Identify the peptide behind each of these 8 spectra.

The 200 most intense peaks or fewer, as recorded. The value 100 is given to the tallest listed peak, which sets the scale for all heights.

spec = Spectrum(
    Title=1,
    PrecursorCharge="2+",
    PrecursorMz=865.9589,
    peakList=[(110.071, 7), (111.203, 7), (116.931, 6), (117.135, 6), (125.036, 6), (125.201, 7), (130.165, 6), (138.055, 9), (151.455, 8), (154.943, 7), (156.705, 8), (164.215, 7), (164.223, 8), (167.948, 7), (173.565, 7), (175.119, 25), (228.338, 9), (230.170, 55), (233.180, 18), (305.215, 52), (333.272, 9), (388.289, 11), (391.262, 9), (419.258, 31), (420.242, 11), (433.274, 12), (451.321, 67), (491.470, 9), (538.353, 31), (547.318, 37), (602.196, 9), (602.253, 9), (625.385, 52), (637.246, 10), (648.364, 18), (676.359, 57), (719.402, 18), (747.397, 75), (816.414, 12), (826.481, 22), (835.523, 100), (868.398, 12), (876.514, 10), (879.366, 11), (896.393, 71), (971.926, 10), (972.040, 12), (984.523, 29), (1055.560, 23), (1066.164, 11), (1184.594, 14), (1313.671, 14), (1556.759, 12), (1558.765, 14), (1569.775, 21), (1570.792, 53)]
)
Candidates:
1) [+304.2071]-NQEAC[+45.9877]PLSSK[+304.2071] (90%)
Organism: Mus musculus
Assigned peaks:
305.215  tag ion
391.262  a1
419.258  b1
451.321  y1
538.353  y2
547.318  b2
625.385  y3
648.364  a3
676.359  b3
719.402  a4
747.397  b4
835.523  y5
868.398  a5
879.366  b5-NH3
896.393  b5
984.523  y6
1055.560  y7
1184.594  y8

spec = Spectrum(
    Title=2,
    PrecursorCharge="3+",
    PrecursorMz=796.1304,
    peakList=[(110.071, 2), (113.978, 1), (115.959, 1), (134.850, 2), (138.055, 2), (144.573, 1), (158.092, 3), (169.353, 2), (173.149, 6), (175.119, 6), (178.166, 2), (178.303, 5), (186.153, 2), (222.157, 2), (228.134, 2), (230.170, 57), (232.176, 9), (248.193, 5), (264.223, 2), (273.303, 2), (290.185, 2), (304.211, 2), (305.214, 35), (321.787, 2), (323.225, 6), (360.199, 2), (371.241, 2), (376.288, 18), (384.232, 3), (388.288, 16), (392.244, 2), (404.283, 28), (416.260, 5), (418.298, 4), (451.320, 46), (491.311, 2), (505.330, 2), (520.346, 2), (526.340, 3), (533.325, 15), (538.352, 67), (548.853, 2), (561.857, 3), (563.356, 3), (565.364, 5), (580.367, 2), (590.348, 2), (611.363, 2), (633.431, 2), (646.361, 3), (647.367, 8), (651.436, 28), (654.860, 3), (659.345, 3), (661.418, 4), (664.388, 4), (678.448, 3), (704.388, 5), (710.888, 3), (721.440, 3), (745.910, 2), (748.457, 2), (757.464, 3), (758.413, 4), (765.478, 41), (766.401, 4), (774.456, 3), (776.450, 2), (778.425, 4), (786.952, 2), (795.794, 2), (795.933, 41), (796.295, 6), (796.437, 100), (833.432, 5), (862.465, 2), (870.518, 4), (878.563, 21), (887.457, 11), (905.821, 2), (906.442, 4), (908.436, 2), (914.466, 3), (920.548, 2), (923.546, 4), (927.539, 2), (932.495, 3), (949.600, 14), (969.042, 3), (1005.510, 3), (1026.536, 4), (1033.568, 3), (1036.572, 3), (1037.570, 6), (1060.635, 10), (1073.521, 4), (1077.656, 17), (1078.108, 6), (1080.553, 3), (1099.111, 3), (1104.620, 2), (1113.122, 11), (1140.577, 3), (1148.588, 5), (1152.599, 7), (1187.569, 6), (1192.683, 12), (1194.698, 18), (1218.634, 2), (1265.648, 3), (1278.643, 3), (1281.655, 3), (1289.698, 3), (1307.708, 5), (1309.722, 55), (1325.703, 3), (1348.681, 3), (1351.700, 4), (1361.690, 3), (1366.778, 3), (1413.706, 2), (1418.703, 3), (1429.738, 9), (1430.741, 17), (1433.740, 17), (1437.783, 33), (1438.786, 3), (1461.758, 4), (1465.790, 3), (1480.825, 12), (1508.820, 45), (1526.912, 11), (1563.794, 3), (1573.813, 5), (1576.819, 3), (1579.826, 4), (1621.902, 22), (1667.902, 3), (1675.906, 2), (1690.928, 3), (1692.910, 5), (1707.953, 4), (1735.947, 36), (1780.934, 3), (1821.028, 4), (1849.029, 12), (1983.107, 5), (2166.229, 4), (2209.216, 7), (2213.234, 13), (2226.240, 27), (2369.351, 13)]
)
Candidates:
1) [TMTpro]-VENK[TMTpro]DDQALNLSK[TMTpro] (99%)
Monoisotopic mass: 2385.3685 Da
Organism: Mus musculus
Assigned peaks:
228.134  int(LN)
305.214  tag ion
376.288  a1
404.283  b1
451.320  y1
505.330  a2
520.346  y2-H2O
533.325  b2
538.352  y2
633.431  y3-H2O
646.361  b6-H2O++
647.367  b3
651.436  y3
710.888  b7-NH3++
745.910  b8-H2O++
748.457  y4-NH3
765.478  y4
870.518  y10++
878.563  y5
927.539  y11++
949.600  y6
1060.635  y7-NH3
1077.656  y7
1192.683  y8
1194.698  b5
1289.698  y9-H2O
1307.708  y9
1309.722  b6
1437.783  b7
1438.786  b7 isotope
1480.825  a8
1508.820  b8
1621.902  b9
1707.953  a10
1735.947  b10
1821.028  a11
1849.029  b11
1983.107  y12

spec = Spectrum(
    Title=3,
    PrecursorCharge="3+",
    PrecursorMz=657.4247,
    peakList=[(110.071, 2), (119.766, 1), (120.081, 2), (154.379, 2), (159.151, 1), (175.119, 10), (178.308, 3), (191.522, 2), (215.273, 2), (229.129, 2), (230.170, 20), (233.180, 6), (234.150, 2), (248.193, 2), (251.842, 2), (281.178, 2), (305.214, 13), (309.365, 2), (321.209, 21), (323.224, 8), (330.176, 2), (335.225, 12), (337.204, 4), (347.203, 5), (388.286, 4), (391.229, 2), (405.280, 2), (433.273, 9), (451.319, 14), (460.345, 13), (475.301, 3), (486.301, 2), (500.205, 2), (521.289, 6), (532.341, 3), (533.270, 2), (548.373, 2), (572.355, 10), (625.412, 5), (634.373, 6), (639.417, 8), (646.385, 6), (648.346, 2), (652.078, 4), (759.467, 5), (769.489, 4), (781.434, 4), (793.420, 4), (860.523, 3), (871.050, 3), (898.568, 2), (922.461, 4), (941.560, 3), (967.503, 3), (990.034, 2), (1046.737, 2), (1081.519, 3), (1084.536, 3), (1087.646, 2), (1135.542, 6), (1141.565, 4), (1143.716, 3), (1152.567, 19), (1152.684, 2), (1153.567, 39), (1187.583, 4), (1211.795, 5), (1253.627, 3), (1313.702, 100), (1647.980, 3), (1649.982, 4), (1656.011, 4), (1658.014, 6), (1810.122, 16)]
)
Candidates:
1) [TMTpro]-QVNITVQK[TMTpro]K[TMTpro] (90%)
Monoisotopic mass: 1969.2506 Da
Organism: Mus musculus
Assigned peaks:
305.214  tag ion
405.280  a1
433.273  b1
451.319  y1
532.341  b2
646.385  b3
759.467  b4
860.523  b5
1087.646  b7
1211.795  y5

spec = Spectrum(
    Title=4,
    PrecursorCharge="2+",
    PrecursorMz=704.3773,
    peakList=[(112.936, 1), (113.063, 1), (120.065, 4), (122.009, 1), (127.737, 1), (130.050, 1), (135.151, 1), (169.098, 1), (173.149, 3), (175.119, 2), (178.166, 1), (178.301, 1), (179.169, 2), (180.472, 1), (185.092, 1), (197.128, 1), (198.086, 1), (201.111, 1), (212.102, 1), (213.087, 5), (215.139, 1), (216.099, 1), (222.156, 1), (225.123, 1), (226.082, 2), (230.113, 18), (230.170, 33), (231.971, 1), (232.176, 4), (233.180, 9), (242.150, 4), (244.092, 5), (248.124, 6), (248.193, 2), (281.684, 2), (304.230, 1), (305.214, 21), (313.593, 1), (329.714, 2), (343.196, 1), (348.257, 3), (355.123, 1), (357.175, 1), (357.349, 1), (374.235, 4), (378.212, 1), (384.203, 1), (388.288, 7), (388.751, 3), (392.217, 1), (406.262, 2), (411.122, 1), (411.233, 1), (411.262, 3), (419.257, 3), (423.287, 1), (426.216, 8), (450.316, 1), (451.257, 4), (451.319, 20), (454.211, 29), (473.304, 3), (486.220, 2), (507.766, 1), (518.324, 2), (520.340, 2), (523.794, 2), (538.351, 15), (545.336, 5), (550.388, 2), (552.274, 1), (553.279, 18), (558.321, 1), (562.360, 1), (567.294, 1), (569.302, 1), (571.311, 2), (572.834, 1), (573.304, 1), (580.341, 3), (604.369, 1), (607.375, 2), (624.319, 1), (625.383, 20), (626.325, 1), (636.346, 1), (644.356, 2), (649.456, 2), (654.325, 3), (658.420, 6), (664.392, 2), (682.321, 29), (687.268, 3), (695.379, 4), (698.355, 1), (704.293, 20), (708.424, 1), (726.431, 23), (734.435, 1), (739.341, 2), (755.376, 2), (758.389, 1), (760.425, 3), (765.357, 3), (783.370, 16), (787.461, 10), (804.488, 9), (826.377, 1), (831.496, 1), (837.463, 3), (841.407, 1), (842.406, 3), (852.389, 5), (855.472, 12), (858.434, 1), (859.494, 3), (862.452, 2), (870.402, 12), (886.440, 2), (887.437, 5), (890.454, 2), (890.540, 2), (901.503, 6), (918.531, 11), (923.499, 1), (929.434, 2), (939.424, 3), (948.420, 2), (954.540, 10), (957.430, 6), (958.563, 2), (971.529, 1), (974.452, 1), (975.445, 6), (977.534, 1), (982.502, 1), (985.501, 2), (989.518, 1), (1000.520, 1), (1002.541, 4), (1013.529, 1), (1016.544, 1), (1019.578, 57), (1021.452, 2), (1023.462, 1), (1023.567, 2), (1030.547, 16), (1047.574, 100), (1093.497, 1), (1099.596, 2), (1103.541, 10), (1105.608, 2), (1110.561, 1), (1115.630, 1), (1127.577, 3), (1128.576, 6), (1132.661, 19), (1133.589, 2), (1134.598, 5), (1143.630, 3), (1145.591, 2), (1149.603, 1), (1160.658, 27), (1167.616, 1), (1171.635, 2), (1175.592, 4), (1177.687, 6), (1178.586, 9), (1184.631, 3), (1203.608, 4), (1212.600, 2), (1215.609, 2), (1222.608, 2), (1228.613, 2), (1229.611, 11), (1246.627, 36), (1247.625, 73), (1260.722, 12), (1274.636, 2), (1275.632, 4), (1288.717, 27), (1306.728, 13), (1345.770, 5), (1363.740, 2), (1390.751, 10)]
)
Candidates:
1) [+304.2071]-C[+45.9877]VETSSK[+304.2071] (90%)
Organism: Mus musculus
Assigned peaks:
135.151  reporter
305.214  tag ion
426.216  a1
451.319  y1
454.211  b1
520.340  y2-H2O
538.351  y2
553.279  b2
607.375  y3-H2O
625.383  y3
654.325  a3
682.321  b3
708.424  y4-H2O
726.431  y4
755.376  a4
765.357  b4-H2O
783.370  b4
837.463  y5-H2O
842.406  a5
852.389  b5-H2O
855.472  y5
870.402  b5
929.434  a6
939.424  b6-H2O
954.540  y6
957.430  b6

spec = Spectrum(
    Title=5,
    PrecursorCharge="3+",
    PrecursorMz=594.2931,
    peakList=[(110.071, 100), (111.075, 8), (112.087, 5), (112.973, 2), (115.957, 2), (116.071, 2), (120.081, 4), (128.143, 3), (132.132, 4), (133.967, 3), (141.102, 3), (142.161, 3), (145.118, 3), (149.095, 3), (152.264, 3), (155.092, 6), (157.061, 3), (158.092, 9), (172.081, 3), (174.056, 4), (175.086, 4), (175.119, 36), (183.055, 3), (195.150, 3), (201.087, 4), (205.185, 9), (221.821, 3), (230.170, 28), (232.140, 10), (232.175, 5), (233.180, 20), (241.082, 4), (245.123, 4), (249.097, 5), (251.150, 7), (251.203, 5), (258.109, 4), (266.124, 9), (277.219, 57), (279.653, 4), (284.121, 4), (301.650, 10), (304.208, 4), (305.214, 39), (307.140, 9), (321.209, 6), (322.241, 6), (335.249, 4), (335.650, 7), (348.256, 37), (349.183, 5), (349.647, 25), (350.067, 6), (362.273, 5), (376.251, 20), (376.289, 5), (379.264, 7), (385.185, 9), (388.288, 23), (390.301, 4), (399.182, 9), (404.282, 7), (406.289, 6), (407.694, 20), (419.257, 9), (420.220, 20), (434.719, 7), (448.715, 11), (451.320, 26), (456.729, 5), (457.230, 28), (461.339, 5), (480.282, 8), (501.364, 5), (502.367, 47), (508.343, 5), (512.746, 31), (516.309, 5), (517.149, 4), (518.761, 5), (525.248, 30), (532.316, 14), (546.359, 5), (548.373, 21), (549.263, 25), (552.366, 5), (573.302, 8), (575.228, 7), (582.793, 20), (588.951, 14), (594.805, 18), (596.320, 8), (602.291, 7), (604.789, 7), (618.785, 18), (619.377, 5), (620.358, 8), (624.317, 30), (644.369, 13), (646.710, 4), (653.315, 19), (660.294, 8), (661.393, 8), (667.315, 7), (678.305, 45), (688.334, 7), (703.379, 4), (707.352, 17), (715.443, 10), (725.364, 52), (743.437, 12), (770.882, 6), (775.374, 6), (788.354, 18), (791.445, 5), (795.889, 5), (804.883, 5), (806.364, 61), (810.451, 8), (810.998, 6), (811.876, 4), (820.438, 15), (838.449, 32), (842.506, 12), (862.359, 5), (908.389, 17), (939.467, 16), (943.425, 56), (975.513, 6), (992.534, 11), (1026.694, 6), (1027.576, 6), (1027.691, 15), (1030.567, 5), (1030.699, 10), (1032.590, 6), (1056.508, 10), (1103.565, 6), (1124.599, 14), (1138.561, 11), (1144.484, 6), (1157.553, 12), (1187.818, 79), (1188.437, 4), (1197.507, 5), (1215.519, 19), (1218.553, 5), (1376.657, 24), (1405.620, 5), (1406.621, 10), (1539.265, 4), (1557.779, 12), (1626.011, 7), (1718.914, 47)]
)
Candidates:
1) [+304.2071]-AC[+45.9877]VTLHQEEASSR (90%)
Organism: Mus musculus
Assigned peaks:
110.071  imm. H
111.075  imm. H isotope
112.087  imm. R-NH3
128.143  reporter
158.092  y1-NH3
175.119  y1
245.123  y2-NH3
305.214  tag ion
348.256  a1
349.183  y3
376.251  b1
420.220  y4
525.248  b2
549.263  y5
596.320  a3
624.317  b3
660.294  y6-H2O
678.305  y6
707.352  b4-H2O
725.364  b4
788.354  y7-H2O
806.364  y7
810.451  a5
820.438  b5-H2O
838.449  b5
943.425  y8
975.513  b6
1056.508  y9
1103.565  b7
1157.553  y10
1405.620  y12

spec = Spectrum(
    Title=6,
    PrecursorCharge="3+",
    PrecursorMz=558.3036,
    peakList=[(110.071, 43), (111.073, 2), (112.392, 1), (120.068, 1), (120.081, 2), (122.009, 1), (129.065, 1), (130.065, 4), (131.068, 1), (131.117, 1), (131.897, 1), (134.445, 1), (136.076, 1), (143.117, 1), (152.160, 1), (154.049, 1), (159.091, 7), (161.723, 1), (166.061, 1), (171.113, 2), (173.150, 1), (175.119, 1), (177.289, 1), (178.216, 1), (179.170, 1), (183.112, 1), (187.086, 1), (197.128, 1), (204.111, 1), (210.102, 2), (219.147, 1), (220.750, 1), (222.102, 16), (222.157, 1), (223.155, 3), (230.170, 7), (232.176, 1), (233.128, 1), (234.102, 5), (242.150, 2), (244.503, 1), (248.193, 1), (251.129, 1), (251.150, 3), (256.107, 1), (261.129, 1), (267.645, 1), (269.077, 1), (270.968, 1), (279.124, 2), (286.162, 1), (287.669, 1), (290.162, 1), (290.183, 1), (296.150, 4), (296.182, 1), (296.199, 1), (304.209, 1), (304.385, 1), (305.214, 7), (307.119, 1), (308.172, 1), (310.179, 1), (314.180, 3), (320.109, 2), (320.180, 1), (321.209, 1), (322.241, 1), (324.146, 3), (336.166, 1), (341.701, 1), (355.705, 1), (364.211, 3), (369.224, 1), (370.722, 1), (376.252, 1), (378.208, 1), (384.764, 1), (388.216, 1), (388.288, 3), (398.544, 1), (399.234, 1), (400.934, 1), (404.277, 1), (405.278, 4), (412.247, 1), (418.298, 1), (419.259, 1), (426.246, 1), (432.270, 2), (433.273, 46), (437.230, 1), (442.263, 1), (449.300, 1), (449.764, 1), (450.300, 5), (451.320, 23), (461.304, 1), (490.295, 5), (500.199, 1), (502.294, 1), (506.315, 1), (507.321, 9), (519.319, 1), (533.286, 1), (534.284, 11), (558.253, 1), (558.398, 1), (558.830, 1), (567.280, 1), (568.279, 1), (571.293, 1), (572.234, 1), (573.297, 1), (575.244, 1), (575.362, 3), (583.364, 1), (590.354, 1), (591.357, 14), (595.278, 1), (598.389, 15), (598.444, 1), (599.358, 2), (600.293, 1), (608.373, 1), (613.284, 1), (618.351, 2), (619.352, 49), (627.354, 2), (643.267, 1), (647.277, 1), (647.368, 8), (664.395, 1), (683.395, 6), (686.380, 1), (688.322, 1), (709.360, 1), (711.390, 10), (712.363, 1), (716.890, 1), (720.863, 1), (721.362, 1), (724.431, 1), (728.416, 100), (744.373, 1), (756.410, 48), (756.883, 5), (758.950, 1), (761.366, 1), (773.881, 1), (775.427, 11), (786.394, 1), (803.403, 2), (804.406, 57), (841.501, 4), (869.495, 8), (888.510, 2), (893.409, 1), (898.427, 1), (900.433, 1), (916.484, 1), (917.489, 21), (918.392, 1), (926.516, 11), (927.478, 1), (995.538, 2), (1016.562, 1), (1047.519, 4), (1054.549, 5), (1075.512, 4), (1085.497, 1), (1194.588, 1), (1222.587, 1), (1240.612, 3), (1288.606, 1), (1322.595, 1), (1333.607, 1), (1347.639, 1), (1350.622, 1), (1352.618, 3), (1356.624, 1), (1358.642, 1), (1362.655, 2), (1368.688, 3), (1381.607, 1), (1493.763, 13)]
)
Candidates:
1) [+304.2071]-QWHLGC[+45.9877]FK[+304.2071] (90%)
Assigned peaks:
110.071  imm. H
111.073  imm. H isotope
120.081  imm. F
143.117  int(LG-CO)
159.091  imm. W
171.113  int(LG)
223.155  int(HL-CO)
251.150  int(HL)
296.150  int(WH-CO)
305.214  tag ion
308.172  int(HLG)
320.109  int(LGC[+45.9877])
324.146  int(WH)
405.278  a1
426.246  b4-H2O++
433.273  b1
437.230  int(WHL)
451.320  y1
591.357  a2
598.389  y2
619.352  b2
728.416  a3
756.410  b3
786.394  y4-H2O
804.406  y4
841.501  a4
869.495  b4
917.489  y5
926.516  b5
1047.519  a6
1054.549  y6
1075.512  b6
1194.588  a7
1222.587  b7

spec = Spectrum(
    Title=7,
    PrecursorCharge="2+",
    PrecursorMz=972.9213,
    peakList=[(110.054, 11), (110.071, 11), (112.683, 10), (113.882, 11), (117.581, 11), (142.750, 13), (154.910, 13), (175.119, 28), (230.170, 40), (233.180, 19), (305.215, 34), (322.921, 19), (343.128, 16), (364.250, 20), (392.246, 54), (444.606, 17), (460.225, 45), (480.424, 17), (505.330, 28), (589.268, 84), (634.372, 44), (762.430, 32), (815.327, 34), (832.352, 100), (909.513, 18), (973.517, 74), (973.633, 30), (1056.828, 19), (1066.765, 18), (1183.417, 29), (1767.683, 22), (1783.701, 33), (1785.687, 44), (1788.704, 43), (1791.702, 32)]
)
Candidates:
1) [+304.2071]-SIEQSC[+45.9877]DQDENGNR (90%)
Organism: Mus musculus
Assigned peaks:
175.119  y1
305.215  tag ion
364.250  a1
392.246  b1
460.225  y4
505.330  b2
589.268  y5
634.372  b3
762.430  b4
815.327  y7-NH3
832.352  y7
1183.417  y10

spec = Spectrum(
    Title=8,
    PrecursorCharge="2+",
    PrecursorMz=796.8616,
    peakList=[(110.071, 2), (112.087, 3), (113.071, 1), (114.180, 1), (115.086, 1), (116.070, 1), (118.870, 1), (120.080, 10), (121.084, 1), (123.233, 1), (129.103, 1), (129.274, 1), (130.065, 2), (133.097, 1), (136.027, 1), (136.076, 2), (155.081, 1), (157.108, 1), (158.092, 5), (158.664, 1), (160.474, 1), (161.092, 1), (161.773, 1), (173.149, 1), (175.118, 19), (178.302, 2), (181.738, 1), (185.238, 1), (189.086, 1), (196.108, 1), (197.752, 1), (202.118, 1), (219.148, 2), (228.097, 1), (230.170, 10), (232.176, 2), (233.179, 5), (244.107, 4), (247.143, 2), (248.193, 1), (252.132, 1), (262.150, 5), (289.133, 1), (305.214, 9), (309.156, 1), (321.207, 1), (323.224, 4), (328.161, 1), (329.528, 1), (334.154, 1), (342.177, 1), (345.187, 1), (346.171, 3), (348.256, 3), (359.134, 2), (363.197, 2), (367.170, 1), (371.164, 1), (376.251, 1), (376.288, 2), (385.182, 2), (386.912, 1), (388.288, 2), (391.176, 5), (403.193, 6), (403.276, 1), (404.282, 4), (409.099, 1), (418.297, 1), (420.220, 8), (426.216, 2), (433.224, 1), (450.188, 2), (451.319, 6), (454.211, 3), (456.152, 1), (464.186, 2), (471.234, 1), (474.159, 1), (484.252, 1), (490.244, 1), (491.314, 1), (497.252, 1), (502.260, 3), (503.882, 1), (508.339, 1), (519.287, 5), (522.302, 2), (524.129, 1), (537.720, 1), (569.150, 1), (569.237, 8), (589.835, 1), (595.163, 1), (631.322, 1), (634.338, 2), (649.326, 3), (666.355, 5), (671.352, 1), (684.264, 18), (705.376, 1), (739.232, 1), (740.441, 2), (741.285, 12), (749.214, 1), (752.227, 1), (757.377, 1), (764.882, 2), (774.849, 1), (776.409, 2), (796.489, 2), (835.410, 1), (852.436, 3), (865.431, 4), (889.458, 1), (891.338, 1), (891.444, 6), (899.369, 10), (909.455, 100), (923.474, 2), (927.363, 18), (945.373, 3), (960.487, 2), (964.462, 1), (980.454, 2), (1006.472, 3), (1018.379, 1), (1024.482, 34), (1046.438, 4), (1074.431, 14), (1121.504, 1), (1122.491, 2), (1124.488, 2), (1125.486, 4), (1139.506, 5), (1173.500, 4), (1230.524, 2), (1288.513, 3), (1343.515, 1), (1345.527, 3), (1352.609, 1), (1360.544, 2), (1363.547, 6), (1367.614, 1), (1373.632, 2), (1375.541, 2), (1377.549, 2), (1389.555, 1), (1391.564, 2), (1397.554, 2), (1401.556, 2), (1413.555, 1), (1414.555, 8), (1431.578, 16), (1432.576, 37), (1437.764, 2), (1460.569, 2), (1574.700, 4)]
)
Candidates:
1) [+304.2071]-C[+45.9877]DDGWFVGTSR (90%)
Assigned peaks:
112.087  imm. R-NH3
120.080  imm. F
121.084  imm. F isotope
157.108  y1-H2O
158.092  y1-NH3
161.092  int(TS-CO)
175.118  y1
189.086  int(TS)
219.148  int(FV-CO)
244.107  int(GW)
247.143  int(FV)
262.150  y2
305.214  tag ion
334.154  int(WF)
345.187  y3-H2O
346.171  y3-NH3
359.134  int(DGW)
363.197  y3
391.176  int(GWF)
403.193  y4-NH3
420.220  y4
426.216  a1
433.224  int(WFV)
454.211  b1
474.159  int(DDGW)
490.244  int(GWFV)
502.260  y5-NH3
519.287  y5
569.237  b2
649.326  y6-NH3
666.355  y6
684.264  b3
741.285  b4
835.410  y7-NH3
852.436  y7
891.444  y8-H2O
899.369  a5
909.455  y8
927.363  b5
1006.472  y9-H2O
1024.482  y9
1046.438  a6
1074.431  b6
1121.504  y10-H2O
1122.491  y10-NH3
1139.506  y10
1173.500  b7
1230.524  b8

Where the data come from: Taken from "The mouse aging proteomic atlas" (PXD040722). Organism(s): Mus musculus. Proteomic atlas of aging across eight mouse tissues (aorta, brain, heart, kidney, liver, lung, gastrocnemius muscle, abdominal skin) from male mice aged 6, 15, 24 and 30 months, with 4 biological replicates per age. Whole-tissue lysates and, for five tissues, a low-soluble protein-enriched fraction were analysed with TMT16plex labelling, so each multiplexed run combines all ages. Cleavage enzyme: trypsin. MS used: Orbitrap Fusion Lumos.